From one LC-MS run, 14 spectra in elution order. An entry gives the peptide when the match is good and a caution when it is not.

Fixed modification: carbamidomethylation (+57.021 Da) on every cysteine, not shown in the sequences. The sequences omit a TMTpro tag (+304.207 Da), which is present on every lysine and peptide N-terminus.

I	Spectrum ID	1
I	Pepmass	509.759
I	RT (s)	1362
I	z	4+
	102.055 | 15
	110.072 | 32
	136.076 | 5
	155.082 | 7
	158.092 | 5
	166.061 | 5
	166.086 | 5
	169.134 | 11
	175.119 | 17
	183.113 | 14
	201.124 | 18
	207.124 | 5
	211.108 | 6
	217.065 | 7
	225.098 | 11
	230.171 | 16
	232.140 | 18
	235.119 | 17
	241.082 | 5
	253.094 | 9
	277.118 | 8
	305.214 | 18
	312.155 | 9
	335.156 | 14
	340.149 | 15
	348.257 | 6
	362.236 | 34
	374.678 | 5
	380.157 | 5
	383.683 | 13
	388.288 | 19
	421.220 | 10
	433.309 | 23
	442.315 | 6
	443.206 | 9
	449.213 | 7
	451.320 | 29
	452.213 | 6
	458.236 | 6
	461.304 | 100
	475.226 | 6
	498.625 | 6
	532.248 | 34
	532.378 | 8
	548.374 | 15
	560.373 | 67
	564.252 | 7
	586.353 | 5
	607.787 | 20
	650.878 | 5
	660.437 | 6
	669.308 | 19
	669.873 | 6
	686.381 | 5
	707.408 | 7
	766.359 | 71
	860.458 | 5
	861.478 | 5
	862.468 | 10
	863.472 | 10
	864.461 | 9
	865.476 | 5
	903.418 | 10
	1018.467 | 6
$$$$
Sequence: GVVM(ox)NPVDHPHGGGEGR as its M+1 isotope
Confidence: 0.99
Modified residues: oxidation on M4 | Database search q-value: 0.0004
Peak annotations: 102.055: immonium E, 110.072: immonium H, 158.092: y_1-NH3, 175.119: y_1, 207.124: int. HP-CO, 225.098: int. DH-CO, 232.140: y_2, 235.119: int. HP, 253.094: int. DH, 305.214: tag ion, 312.155: int. PVD, 335.156: y_7++, 340.149: y_10+++, 362.236: b_1, 374.678: y_8-H2O++, 383.683: y_8++, 433.309: a_2, 443.206: y_9-H2O++, 449.213: int. PVDH, 452.213: y_9++, 461.304: b_2, 475.226: y_5, 532.248: y_6, 532.378: a_3, 560.373: b_3, 607.787: y_12++, 669.308: y_7, 707.408: b_4, 766.359: y_8, 903.418: y_9

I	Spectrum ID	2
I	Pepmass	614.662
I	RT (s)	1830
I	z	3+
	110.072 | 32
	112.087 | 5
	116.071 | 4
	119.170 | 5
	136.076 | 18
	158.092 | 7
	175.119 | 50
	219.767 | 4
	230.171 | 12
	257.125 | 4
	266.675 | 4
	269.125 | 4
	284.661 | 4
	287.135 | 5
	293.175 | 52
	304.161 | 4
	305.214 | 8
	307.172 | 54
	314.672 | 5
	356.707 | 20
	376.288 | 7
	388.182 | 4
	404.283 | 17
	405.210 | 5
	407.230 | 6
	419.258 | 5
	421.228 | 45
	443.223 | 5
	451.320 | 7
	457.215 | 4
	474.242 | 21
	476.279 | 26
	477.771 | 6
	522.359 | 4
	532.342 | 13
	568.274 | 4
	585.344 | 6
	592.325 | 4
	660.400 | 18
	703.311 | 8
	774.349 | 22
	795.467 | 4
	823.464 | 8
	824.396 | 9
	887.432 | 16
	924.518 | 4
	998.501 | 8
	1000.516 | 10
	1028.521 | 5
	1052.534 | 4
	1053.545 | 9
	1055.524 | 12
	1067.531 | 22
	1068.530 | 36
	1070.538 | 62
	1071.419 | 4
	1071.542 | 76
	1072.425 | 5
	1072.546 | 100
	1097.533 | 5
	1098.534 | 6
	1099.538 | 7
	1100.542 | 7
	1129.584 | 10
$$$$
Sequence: NGHVEIIANDQGNR as its M+1 isotope
Confidence: 0.99
Modified residues: only the fixed ones | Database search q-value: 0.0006
Peak annotations: 110.072: immonium H, 112.087: immonium R-NH3, 158.092: y_1-NH3, 175.119: y_1, 305.214: tag ion, 307.172: b_3++, 356.707: b_4++, 419.258: b_1, 421.228: b_5++, 457.215: y_4-NH3, 474.242: y_4, 476.279: b_2, 477.771: b_6++, 585.344: a_3, 703.311: y_6, 774.349: y_7, 887.432: y_8, 1000.516: y_9

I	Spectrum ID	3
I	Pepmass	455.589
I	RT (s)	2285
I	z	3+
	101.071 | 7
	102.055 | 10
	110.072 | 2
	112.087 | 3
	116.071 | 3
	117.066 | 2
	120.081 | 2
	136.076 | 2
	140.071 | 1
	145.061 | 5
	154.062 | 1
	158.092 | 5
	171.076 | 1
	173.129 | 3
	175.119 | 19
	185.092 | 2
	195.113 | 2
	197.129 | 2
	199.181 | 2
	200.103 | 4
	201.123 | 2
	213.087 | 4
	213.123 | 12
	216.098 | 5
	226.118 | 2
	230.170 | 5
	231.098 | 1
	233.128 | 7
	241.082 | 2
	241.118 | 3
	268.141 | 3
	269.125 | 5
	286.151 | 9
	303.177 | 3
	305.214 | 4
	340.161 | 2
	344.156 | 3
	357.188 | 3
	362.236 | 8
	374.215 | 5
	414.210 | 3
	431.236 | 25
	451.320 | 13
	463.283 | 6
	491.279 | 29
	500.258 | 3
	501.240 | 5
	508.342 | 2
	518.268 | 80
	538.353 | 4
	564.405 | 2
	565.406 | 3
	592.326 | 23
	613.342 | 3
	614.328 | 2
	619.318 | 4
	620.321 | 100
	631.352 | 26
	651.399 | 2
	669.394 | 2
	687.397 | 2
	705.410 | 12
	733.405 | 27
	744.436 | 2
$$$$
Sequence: GEEIISGAQR as its M+1 isotope
Confidence: 0.99
Modified residues: only the fixed ones | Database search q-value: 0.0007
Peak annotations: 101.071: immonium Q, 102.055: immonium E, 112.087: immonium R-NH3, 117.066: int. SG-CO, 145.061: int. SG, 158.092: y_1-NH3, 173.129: int. IS-CO, 175.119: y_1, 200.103: int. AQ, 201.123: int. IS, 216.098: int. SGA, 286.151: y_2-NH3, 303.177: y_2, 305.214: tag ion, 344.156: int. SGAQ, 357.188: y_3-NH3, 362.236: b_1, 374.215: y_3, 414.210: y_4-NH3, 431.236: y_4, 463.283: a_2, 491.279: b_2, 500.258: y_5-H2O, 501.240: y_5-NH3, 518.268: y_5, 592.326: a_3, 613.342: y_6-H2O, 614.328: y_6-NH3, 620.321: b_3, 631.352: y_6, 705.410: a_4, 733.405: b_4, 744.436: y_7

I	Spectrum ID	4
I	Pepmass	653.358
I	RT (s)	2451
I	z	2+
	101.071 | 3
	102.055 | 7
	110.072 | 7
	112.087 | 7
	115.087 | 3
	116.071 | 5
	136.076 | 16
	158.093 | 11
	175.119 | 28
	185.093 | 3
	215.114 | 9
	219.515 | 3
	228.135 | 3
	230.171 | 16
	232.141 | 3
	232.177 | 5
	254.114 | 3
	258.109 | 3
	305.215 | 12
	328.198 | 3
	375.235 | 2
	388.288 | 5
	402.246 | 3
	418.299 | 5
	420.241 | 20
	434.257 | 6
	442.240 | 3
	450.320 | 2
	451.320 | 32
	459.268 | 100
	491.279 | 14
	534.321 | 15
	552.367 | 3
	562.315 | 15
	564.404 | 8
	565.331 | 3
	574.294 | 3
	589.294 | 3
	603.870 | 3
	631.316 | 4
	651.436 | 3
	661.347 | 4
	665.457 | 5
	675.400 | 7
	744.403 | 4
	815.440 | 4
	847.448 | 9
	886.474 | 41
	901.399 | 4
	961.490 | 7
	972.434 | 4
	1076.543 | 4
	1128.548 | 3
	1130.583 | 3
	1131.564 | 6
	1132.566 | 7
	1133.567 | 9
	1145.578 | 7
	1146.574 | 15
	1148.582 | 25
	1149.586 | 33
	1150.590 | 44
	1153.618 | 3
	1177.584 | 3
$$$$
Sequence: DAALGN(deam)GGLGR
Confidence: 0.99
Modified residues: deamidation on N6 | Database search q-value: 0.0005
Peak annotations: 112.087: immonium R-NH3, 158.093: y_1-NH3, 175.119: y_1, 215.114: y_2-NH3, 228.135: int. GGL, 232.141: y_2, 305.215: tag ion, 328.198: y_3-NH3, 402.246: y_4, 420.241: b_1, 442.240: y_5-NH3, 459.268: y_5, 491.279: b_2, 534.321: a_3, 562.315: b_3, 574.294: y_6, 631.316: y_7, 675.400: b_4, 744.403: y_8, 815.440: y_9, 847.448: b_6, 886.474: y_10, 961.490: b_8

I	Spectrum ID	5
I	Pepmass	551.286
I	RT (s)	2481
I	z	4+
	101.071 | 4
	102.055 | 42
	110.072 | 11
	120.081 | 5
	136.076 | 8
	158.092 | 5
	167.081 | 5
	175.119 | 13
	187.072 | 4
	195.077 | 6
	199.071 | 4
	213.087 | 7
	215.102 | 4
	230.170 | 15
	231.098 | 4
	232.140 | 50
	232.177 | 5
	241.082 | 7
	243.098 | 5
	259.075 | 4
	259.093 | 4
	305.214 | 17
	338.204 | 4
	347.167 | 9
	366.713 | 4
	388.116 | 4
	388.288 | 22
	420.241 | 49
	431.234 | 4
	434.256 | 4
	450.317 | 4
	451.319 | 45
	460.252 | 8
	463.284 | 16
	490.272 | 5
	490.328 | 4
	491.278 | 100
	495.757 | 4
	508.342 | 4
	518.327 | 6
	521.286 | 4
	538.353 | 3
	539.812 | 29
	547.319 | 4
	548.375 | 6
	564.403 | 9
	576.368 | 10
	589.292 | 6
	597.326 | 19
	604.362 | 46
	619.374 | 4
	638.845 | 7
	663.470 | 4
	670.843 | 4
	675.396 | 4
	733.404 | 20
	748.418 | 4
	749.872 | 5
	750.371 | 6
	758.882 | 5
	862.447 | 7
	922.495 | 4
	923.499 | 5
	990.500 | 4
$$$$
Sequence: DAIEEM(ox)N(deam)GKELDGR
Confidence: 0.90
Modified residues: oxidation on M6 and deamidation on N7
Peak annotations: 102.055: immonium E, 158.092: y_1-NH3, 175.119: y_1, 231.098: int. EE-CO, 232.140: y_2, 241.082: int. EE-H2O, 259.093: int. EE, 305.214: tag ion, 347.167: y_3, 420.241: b_1, 460.252: y_4, 463.284: a_2, 490.328: int. GK, 491.278: b_2, 539.812: y_7++, 576.368: a_3, 589.292: y_5, 597.326: y_8++, 604.362: b_3, 619.374: int. GKE, 638.845: y_9-CH4SO++, 670.843: y_9++, 733.404: b_4, 862.447: b_5

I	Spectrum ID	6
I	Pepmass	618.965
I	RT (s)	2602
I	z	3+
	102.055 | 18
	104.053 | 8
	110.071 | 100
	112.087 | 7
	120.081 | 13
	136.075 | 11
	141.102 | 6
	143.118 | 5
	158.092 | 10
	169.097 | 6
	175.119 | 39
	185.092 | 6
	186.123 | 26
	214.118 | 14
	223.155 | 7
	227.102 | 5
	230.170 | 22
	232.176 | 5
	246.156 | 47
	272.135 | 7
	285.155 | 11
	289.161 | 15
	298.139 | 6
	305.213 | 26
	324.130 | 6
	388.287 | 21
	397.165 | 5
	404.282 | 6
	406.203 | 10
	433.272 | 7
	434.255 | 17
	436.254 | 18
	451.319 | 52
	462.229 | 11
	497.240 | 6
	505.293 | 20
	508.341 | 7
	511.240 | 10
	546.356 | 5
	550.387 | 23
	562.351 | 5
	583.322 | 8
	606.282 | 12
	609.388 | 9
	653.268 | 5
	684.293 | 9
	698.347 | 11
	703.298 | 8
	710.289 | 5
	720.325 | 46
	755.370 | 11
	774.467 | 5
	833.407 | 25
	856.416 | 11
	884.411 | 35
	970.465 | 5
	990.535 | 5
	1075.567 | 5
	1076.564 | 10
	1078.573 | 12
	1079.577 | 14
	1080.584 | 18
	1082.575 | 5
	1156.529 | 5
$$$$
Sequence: MFN(deam)GEHINSTENR as its M+1 isotope
Confidence: 0.90
Modified residues: deamidation on N3
Peak annotations: 102.055: immonium E, 104.053: immonium M, 110.071: immonium H, 112.087: immonium R-NH3, 120.081: immonium F, 158.092: y_1-NH3, 175.119: y_1, 272.135: y_2-NH3, 289.161: y_2, 305.213: tag ion, 324.130: int. GEH, 436.254: b_1, 511.240: b_6++, 583.322: b_2, 606.282: y_5, 698.347: b_3, 703.298: y_6-NH3, 720.325: y_6, 755.370: b_4, 833.407: y_7, 856.416: a_5, 884.411: b_5, 970.465: y_8, 1156.529: y_10

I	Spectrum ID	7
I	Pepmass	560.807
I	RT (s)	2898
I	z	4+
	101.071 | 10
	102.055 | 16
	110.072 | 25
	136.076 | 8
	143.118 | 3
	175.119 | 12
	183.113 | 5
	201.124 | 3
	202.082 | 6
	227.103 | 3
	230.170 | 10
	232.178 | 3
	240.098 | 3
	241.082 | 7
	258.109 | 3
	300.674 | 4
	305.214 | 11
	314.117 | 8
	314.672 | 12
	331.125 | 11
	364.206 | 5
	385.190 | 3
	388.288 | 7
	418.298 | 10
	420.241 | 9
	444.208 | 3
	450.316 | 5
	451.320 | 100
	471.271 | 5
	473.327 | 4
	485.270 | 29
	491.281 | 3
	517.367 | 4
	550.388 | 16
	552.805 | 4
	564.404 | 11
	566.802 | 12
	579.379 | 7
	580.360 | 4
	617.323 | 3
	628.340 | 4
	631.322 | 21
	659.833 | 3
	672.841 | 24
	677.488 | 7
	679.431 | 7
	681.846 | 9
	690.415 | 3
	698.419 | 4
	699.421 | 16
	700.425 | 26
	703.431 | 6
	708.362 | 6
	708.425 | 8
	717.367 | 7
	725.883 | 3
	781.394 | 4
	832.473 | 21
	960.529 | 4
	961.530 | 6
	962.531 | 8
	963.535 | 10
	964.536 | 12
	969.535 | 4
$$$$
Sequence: IVGEEHYETAQQ(deam)VK
Confidence: 0.90
Modified residues: deamidation on Q12
Peak annotations: 101.071: immonium Q, 102.055: immonium E, 110.072: immonium H, 136.076: immonium Y, 258.109: int. QQ(deam), 305.214: tag ion, 418.298: b_1, 451.320: y_1, 485.270: b_6++, 517.367: b_2, 550.388: y_2, 566.802: b_7++, 631.322: b_8++, 672.841: b_9-H2O++, 679.431: y_3, 681.846: b_9++, 703.431: b_4, 708.362: b_10-H2O++, 717.367: b_10++, 781.394: b_11++, 832.473: b_5, 969.535: b_6

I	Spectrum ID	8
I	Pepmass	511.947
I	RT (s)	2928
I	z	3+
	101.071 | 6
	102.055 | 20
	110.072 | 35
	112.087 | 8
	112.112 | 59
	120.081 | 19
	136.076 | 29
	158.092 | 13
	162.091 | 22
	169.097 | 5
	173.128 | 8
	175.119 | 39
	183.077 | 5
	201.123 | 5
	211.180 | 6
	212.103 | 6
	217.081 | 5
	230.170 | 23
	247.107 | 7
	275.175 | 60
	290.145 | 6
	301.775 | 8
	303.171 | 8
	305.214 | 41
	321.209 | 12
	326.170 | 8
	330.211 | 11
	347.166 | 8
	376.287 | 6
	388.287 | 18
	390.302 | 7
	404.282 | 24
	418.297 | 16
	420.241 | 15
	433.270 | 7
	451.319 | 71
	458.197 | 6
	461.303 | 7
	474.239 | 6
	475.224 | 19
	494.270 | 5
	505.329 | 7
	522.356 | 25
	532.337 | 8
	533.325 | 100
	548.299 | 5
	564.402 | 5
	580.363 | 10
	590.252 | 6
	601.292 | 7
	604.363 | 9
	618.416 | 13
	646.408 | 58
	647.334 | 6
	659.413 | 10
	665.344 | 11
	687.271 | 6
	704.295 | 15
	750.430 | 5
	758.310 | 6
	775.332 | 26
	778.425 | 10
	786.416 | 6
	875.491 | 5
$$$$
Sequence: VEIIANDQGN(deam)R
Confidence: 0.99
Modified residues: deamidation on N10 | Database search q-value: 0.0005
Peak annotations: 101.071: immonium Q, 102.055: immonium E, 112.087: immonium R-NH3, 158.092: y_1-NH3, 175.119: y_1, 290.145: y_2, 305.214: tag ion, 347.166: y_3, 376.287: a_1, 404.282: b_1, 458.197: y_4-NH3, 475.224: y_4, 505.329: a_2, 533.325: b_2, 590.252: y_5, 618.416: a_3, 646.408: b_3, 687.271: y_6-NH3, 704.295: y_6, 758.310: y_7-NH3, 775.332: y_7

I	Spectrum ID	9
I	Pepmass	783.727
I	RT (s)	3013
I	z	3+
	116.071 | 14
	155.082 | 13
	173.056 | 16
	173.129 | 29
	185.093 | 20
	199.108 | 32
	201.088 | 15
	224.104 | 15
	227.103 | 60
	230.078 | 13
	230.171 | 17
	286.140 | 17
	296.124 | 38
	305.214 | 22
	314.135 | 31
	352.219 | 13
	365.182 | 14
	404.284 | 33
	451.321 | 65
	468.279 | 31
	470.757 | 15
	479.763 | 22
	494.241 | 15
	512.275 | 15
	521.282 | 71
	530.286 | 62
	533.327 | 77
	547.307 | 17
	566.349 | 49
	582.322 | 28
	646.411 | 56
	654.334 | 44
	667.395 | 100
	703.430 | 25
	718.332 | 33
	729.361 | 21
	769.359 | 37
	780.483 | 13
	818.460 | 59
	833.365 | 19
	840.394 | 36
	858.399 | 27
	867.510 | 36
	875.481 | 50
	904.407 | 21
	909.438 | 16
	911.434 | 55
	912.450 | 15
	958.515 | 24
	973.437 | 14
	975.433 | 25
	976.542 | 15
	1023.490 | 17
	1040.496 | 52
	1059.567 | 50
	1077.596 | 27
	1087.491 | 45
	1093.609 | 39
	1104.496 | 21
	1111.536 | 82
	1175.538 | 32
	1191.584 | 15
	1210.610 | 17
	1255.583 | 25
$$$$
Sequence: YNM(ox)EN(deam)GGPAPESITDK as its M+1 isotope
Confidence: 0.90
Modified residues: oxidation on M3 and deamidation on N5
Peak annotations: 230.078: int. N(deam)GG, 296.124: int. PES-H2O, 305.214: tag ion, 314.135: int. PES, 451.321: y_1, 468.279: b_1, 547.307: y_7++, 566.349: y_2, 582.322: b_2, 667.395: y_3, 729.361: b_3, 780.483: y_4, 840.394: b_4-H2O, 858.399: b_4, 867.510: y_5, 973.437: b_5, 1093.609: y_7

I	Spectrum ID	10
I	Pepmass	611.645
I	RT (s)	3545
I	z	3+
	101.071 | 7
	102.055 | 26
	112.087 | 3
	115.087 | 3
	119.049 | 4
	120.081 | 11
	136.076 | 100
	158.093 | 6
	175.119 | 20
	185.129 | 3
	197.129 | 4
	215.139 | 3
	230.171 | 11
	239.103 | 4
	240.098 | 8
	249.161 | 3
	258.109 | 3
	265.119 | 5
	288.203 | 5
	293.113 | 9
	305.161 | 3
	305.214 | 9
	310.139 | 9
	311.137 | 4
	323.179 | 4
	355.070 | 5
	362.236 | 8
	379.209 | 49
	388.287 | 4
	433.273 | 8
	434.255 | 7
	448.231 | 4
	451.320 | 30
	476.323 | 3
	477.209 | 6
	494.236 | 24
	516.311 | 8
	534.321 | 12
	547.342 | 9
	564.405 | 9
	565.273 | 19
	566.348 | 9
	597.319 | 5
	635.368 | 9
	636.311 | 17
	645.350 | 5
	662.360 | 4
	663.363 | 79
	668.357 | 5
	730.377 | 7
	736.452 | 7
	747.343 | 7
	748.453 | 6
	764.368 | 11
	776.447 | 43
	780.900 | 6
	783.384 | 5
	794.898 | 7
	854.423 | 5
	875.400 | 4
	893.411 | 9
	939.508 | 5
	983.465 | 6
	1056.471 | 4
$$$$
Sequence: GATELYEQAAN(deam)GFR as its M+1 isotope
Confidence: 0.90
Modified residues: deamidation on N11
Peak annotations: 101.071: immonium Q, 102.055: immonium E, 112.087: immonium R-NH3, 120.081: immonium F, 136.076: immonium Y, 158.093: y_1-NH3, 175.119: y_1, 240.098: int. EQ-H2O, 258.109: int. EQ, 265.119: int. YE-CO, 293.113: int. YE, 305.161: y_2-NH3, 305.214: tag ion, 362.236: b_1, 379.209: y_3, 433.273: b_2, 477.209: y_4-NH3, 494.236: y_4, 516.311: b_3-H2O, 534.321: b_3, 565.273: y_5, 635.368: a_4, 636.311: y_6, 645.350: b_4-H2O, 663.363: b_4, 747.343: y_7-NH3, 748.453: a_5, 764.368: y_7, 776.447: b_5, 875.400: y_8-H2O, 893.411: y_8, 939.508: b_6, 1056.471: y_9

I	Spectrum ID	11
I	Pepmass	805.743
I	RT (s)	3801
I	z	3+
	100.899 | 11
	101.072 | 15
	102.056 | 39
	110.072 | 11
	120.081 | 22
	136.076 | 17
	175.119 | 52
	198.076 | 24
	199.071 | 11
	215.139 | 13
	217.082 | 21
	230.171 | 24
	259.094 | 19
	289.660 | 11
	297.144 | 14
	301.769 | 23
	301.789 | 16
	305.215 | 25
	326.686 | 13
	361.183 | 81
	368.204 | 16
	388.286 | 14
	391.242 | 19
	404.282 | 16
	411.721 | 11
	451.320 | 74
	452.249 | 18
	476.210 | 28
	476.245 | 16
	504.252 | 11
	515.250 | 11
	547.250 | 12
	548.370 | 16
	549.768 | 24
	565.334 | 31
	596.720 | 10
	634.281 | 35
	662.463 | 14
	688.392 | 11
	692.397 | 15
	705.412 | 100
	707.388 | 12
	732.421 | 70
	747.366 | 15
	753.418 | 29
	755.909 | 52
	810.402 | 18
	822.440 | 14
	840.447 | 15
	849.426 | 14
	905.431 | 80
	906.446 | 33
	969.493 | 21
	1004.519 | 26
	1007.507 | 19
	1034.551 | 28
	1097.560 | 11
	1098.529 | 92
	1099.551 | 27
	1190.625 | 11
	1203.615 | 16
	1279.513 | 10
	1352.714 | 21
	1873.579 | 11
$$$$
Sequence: M(ox)ISTSEEIAQVGTISAN(deam)GER as its M+1 isotope
Confidence: 0.85
Modified residues: oxidation on M1 and deamidation on N17
Peak annotations: 101.072: immonium Q, 102.056: immonium E, 175.119: y_1, 305.215: tag ion, 361.183: y_3, 452.249: b_1, 476.210: y_4, 547.250: y_5, 565.334: b_2, 634.281: y_6, 747.366: y_7, 753.418: b_4, 822.440: b_5-H2O, 840.447: b_5, 905.431: y_9, 969.493: b_6, 1004.519: y_10, 1098.529: b_7, 1203.615: y_12

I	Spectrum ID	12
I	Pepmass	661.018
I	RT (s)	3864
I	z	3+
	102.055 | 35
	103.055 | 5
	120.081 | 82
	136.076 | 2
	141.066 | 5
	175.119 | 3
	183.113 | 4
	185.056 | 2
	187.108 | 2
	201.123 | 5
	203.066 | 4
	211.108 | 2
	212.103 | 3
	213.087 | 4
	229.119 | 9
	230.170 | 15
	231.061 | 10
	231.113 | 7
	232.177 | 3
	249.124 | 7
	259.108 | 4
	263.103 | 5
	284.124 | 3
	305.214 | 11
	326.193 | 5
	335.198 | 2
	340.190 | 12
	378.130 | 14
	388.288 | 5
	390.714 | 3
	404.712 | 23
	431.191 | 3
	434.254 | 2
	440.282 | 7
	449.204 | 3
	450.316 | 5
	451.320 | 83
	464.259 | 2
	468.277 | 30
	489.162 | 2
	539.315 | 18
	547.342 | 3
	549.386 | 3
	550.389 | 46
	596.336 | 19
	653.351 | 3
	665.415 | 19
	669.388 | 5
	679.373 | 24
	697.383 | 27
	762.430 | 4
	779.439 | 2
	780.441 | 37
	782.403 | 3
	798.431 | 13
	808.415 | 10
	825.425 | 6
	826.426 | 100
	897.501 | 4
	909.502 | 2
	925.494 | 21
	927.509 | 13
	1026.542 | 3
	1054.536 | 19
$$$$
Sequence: YAGTEVEFN(deam)DVK
Confidence: 0.90
Modified residues: deamidation on N9
Peak annotations: 102.055: immonium E, 120.081: immonium F, 136.076: immonium Y, 201.123: int. EV-CO, 203.066: int. N(deam)D-CO, 211.108: int. EV-H2O, 229.119: int. EV, 231.061: int. N(deam)D, 263.103: int. FN(deam), 305.214: tag ion, 378.130: int. FN(deam)D, 440.282: a_1, 451.320: y_1, 464.259: y_5++, 468.277: b_1, 539.315: b_2, 550.389: y_2, 596.336: b_3, 665.415: y_3, 669.388: a_4, 679.373: b_4-H2O, 697.383: b_4, 762.430: y_4-H2O, 780.441: y_4, 798.431: a_5, 808.415: b_5-H2O, 826.426: b_5, 897.501: a_6, 909.502: y_5-H2O, 925.494: b_6, 927.509: y_5, 1026.542: a_7, 1054.536: b_7

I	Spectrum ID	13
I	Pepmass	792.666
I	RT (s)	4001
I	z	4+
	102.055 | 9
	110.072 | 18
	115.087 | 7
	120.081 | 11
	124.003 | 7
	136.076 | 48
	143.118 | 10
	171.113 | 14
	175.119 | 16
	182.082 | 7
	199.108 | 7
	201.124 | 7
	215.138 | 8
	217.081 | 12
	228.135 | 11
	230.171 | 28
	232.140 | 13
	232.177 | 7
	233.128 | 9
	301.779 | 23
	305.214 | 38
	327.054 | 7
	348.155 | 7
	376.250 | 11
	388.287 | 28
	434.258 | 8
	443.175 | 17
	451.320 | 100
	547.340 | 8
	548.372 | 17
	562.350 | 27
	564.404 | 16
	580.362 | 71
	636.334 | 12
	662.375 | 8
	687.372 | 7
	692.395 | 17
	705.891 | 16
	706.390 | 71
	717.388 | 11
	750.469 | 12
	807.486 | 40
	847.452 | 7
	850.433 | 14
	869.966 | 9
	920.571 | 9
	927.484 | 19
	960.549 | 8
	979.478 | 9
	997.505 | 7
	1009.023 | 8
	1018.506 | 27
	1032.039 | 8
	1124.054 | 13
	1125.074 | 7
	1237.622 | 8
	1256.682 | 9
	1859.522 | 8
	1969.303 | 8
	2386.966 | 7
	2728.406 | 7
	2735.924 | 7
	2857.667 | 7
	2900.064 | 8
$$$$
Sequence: AMEVDEKPTEDYNDIGGLEK as its M+2 isotope
Confidence: 0.80
Close rivals: AMEVDEKPTEDYN(deam)DIGGLEK as its M+1 isotope, probability 0.20
Peak annotations, assuming the first: 102.055: immonium E, 136.076: immonium Y, 143.118: int. IG-CO, 171.113: int. IG, 199.108: int. PT, 228.135: int. IGG, 305.214: tag ion, 376.250: b_1, 443.175: int. PTED, 451.320: y_1, 562.350: y_2-H2O, 580.362: y_2, 636.334: b_3, 706.390: b_7++, 717.388: b_4-H2O, 750.469: y_4, 807.486: y_5, 850.433: b_5, 869.966: b_10++, 920.571: y_6, 927.484: b_11++, 979.478: b_6, 1009.023: b_12++, 1256.682: y_17-H2O++

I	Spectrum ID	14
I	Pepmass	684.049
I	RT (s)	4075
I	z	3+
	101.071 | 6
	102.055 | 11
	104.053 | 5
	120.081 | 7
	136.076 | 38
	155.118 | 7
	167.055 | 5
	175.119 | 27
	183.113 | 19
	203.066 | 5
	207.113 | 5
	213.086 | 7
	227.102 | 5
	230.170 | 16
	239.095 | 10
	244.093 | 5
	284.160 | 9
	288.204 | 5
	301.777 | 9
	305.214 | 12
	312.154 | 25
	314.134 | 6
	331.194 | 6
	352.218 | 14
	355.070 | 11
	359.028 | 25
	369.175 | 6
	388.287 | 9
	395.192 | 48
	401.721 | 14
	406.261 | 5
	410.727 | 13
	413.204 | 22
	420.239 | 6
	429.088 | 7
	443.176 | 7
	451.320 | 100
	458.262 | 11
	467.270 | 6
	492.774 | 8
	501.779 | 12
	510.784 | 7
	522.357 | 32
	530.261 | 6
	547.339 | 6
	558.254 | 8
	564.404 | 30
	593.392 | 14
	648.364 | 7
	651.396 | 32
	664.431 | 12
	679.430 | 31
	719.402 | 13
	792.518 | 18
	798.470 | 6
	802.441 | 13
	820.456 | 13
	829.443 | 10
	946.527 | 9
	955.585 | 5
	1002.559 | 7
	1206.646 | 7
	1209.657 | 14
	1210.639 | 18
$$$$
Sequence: AGAGSATLSMAYAAAK as its M+1 isotope
Confidence: 0.90
Modified residues: only the fixed ones | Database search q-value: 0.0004
Peak annotations: 104.053: immonium M, 136.076: immonium Y, 305.214: tag ion, 451.320: y_1, 522.357: y_2, 593.392: y_3, 648.364: b_5, 664.431: y_4, 719.402: b_6, 802.441: b_7-H2O, 820.456: b_7, 1002.559: b_9-H2O

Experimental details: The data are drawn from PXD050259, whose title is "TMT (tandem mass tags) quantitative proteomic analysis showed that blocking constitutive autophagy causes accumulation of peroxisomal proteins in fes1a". The sample analysed here came from Arabidopsis thaliana. Experimental condition: material: seedlings; medium: MS solid medium. The protease used was trypsin. Recorded with HCD fragmentation (instrument: Q Exactive HF).